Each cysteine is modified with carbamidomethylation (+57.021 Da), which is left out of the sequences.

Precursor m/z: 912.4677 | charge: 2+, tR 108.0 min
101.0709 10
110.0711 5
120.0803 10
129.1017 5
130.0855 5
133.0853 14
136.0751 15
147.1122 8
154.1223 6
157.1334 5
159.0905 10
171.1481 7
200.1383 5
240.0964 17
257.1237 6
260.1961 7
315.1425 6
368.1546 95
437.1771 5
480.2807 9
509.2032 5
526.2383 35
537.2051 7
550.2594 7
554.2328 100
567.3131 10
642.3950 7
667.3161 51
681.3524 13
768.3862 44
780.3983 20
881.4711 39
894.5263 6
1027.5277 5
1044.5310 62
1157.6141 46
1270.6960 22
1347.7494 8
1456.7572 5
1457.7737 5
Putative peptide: (pyro)-QQQWLLYLSNSGYLK (confident)
PTMs: cyclisation to pyroglutamate on the N-terminus
Labelled peaks:
101.07,immonium Q
129.10,y1-H2O
130.09,y1-NH3
136.08,immonium Y
147.11,y1
159.09,immonium W
240.10,b2
257.12,QQ internal
260.20,y2
315.14,QW internal
368.15,b3
480.28,y4
526.24,a4
537.21,b4-NH3
554.23,b4
567.31,y5
667.32,b5
681.35,y6
768.39,y7
780.40,b6
881.47,y8
1044.53,y9
1157.61,y10
1270.70,y11

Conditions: Organism(s): Homo sapiens. Recorded for this sample: material: cultured cells; method: SILAC triplex (light, medium, heavy), Q Exactive HCD DDA; mixed cell types: embryonic stem cells, embryonic stem cell-derived MSC, bone marrow-derived MSC; extract: nuclear protein fraction; fraction: 11. The protease here was trypsin. The experiment used HCD for fragmentation.